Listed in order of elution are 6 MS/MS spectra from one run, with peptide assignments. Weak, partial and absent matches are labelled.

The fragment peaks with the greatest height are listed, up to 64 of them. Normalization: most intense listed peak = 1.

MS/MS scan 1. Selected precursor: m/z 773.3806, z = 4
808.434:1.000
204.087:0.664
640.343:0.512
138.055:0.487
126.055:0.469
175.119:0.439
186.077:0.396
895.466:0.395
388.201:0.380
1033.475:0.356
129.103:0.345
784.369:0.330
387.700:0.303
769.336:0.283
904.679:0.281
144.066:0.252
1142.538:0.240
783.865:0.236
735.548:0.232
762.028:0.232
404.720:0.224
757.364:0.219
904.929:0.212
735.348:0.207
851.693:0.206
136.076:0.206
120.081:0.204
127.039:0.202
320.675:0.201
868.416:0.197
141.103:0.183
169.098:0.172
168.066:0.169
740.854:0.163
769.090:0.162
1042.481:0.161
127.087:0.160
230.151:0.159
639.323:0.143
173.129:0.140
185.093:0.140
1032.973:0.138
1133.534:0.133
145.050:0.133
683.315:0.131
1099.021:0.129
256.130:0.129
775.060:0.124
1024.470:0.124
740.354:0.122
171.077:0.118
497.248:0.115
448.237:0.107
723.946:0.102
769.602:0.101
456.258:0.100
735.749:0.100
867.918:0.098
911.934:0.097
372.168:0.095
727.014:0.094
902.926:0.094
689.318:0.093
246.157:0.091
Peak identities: 175.12 y1; 456.26 y4; 640.34 y6; 320.68 y6^2; 808.43 y8; 404.72 y8^2; 895.47 y9; 448.24 y9^2; 639.32 b12^2; 740.35 b14^2; 783.87 b15^2; 867.92 b17^2; 1032.97 b21-H2O^2; 1033.48 b21-NH3^2; 1133.53 b23-NH3^2; 256.13 int. SPA; 740.85 b14^2 iso1; 784.37 b15^2 iso1; 868.42 b17^2 iso1
Call: RGPQHQSTGSLQSDSPASSSSLSPAPSPSPR
Assignment confidence: 90%

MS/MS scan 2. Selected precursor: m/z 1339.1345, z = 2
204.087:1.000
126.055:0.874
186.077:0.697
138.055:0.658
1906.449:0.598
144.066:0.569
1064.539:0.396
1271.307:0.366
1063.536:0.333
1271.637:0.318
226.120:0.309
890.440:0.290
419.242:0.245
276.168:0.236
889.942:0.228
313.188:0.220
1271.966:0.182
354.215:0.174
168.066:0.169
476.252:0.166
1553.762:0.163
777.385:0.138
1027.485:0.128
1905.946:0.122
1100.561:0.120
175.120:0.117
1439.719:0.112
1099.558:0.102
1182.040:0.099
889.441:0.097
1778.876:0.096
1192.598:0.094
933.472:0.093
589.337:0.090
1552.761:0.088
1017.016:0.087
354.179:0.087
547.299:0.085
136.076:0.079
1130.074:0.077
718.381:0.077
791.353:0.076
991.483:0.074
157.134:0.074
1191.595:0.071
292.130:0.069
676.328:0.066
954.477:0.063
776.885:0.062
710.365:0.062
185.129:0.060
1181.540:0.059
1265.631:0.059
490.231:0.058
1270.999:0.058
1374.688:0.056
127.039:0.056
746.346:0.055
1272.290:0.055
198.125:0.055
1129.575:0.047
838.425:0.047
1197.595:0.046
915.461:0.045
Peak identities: 175.12 y1; 276.17 y2; 676.33 y6; 791.35 y7; 1027.49 y9; 1197.60 y11; 1181.54 y21^2; 136.08 Imm-Y; 1182.04 y21^2 iso1
Call: LTTPTTQELGYC[Carbamidomethyl]DAVHVDEVGDTR
Assignment confidence: 90%

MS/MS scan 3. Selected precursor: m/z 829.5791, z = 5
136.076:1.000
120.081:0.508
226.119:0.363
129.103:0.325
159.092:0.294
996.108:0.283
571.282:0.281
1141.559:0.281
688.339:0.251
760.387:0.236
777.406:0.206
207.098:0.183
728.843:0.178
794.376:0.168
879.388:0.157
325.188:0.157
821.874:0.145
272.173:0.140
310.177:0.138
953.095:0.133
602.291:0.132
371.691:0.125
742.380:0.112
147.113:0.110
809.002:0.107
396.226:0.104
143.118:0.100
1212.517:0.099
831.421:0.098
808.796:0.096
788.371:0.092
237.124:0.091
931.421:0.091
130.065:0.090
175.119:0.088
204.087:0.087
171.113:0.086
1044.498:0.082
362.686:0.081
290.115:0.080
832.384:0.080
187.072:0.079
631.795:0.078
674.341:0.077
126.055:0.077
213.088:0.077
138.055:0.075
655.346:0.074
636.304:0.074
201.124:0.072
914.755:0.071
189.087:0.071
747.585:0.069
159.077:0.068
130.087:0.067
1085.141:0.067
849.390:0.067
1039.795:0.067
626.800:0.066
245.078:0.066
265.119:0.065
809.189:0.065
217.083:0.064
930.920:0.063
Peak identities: 207.10 y2; 760.39 y8; 189.09 y2-H2O; 742.38 y8-H2O; 290.12 b3-H2O; 849.39 b16-H2O^2; 930.92 b17-H2O^2; 931.42 b17-NH3^2; 1212.52 b22-H2O^2; 325.19 int. PQV; 396.23 int. PQVA; 120.08 Imm-F; 136.08 Imm-Y
Call: GSYSYTNTDGKPETITYFADETGYHAQGESIPQVASATS
Assignment confidence: 60%

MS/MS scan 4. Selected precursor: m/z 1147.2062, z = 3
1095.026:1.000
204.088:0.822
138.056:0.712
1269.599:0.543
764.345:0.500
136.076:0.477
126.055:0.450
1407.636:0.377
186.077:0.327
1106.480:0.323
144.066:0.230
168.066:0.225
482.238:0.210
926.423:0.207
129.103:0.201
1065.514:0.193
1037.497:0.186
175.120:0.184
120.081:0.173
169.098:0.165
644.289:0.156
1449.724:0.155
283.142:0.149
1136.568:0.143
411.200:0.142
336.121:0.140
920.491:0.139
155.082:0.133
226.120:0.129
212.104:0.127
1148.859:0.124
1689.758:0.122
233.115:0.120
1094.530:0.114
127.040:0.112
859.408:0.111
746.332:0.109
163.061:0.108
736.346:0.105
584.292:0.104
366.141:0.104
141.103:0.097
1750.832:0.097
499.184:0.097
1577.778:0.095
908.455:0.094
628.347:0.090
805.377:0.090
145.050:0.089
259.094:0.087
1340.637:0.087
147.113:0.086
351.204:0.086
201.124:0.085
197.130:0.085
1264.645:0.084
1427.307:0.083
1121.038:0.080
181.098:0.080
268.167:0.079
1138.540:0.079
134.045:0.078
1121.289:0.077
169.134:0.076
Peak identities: 134.05 y1; 233.12 y2; 859.41 y8; 1269.60 y14; 1340.64 y15; 1750.83 y21; 764.35 b8; 1106.48 b12; 1407.64 b15; 1689.76 b19; 746.33 b8-H2O; 736.35 a8; 212.10 int. PGG; 226.12 int. GAP; 283.14 int. PGGA; 411.20 int. PGAGGA; 120.08 Imm-F; 136.08 Imm-Y
Call: MYQGAGGVPGGMPGFPGGAPGAGGAAPGAGGAGPTIEEVD
Assignment confidence: 60%

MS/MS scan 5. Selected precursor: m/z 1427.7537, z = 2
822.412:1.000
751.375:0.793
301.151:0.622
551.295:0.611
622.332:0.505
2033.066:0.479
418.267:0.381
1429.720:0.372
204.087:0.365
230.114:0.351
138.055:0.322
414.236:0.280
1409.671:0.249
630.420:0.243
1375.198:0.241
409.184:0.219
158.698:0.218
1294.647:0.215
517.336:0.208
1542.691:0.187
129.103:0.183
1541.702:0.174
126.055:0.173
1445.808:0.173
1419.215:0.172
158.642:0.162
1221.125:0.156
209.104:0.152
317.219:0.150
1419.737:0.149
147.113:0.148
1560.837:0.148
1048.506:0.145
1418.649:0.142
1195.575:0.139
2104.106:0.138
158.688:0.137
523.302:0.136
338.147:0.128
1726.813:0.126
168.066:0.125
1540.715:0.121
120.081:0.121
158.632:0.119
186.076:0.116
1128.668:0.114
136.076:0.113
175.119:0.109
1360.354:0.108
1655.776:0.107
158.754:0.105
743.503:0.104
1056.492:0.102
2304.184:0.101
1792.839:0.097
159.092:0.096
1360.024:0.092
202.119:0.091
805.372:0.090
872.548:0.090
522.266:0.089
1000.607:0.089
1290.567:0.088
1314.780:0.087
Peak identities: 147.11 y1; 317.22 y3; 418.27 y4; 517.34 y5; 630.42 y6; 743.50 y7; 872.55 y8; 1000.61 y9; 1056.49 b19^2; 129.10 y1-H2O; 120.08 Imm-F
Call: FAPIHADAPPFVEM[Oxidation]SVEQEILVTGIK
Assignment confidence: 90%

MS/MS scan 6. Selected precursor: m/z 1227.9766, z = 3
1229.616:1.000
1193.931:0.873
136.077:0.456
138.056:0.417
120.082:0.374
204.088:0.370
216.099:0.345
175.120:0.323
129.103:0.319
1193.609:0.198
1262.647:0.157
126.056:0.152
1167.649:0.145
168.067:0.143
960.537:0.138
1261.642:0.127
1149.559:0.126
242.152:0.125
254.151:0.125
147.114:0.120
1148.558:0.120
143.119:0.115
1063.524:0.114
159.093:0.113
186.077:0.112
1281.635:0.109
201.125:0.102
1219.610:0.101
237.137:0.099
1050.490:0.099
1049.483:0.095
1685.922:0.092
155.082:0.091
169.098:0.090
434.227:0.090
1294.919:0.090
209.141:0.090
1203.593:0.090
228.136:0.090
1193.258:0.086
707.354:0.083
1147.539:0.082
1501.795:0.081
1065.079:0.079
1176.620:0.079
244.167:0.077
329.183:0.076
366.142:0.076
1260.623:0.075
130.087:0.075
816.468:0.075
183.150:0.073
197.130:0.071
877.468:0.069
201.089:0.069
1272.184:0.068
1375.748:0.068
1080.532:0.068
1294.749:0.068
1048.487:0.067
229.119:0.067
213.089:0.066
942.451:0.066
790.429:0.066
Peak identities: 175.12 y1; 816.47 y7; 1501.80 y13; 1685.92 y15; 216.10 b2; 329.18 b3; 942.45 b17^2; 136.08 Imm-Y
Call: SQIQEYVEYHGGAGVQHIAINTEDIITAIENLR
Assignment confidence: 60%

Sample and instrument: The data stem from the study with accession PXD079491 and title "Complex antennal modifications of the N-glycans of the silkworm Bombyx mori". Sample species: Bombyx mori. Conditions of this sample: extract: HILIC glycopeptide enrichment, trypsin in-solution digest. Digest: trypsin. MS2 spectra: HCD, acquired on Q Exactive HF.